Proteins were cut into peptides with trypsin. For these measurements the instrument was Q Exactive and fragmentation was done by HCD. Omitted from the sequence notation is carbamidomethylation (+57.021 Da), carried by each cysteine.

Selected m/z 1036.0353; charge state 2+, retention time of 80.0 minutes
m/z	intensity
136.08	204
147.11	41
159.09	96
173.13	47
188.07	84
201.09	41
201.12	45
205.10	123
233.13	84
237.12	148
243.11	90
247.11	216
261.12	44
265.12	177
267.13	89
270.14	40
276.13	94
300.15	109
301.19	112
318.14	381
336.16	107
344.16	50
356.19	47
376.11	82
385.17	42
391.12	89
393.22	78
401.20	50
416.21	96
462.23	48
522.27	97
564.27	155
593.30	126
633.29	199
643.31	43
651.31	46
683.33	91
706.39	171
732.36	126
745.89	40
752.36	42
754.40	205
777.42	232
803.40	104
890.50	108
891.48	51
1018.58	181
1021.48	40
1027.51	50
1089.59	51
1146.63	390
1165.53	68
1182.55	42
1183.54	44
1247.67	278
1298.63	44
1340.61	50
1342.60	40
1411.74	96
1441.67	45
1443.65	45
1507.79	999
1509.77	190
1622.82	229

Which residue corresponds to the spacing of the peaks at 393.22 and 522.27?
The separation is 129.05, consistent with glutamate (E) at residue mass 129.04.

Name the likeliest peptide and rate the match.
YTALDPYTGAQLALAEAFR
Certainty: 90%

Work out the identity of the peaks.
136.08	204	imm(Y)
147.11	41	?
159.09	96	?
173.13	47	?
188.07	84	?
201.09	41	internal-AE
201.12	45	?
205.10	123	?
233.13	84	internal-PY-CO
237.12	148	a(2)+
243.11	90	?
247.11	216	b(2)-H2O+
261.12	44	internal-PY
265.12	177	b(2)+
267.13	89	?
270.14	40	?
276.13	94	?
300.15	109	internal-ALD
301.19	112	?
318.14	381	b(3)-H2O+
336.16	107	b(3)+
344.16	50	?
356.19	47	?
376.11	82	?
385.17	42	?
391.12	89	?
393.22	78	y(3)+
401.20	50	internal-TALD
416.21	96	?
462.23	48	?
522.27	97	y(4)+
564.27	155	b(5)+
593.30	126	y(5)+
633.29	199	?
643.31	43	b(6)-H2O+
651.31	46	?
683.33	91	?
706.39	171	y(6)+
732.36	126	?
745.89	40	y(14)-NH3++
752.36	42	?
754.40	205	y(14)++
777.42	232	y(7)+
803.40	104	y(15)-NH3++
890.50	108	y(8)+
891.48	51	?
1018.58	181	?
1021.48	40	?
1027.51	50	prec-NH3++
1089.59	51	?
1146.63	390	y(11)+
1165.53	68	?
1182.55	42	?
1183.54	44	?
1247.67	278	y(12)+
1298.63	44	?
1340.61	50	?
1342.60	40	?
1411.74	96	?
1441.67	45	?
1443.65	45	?
1507.79	999	y(14)+
1509.77	190	?
1622.82	229	y(15)+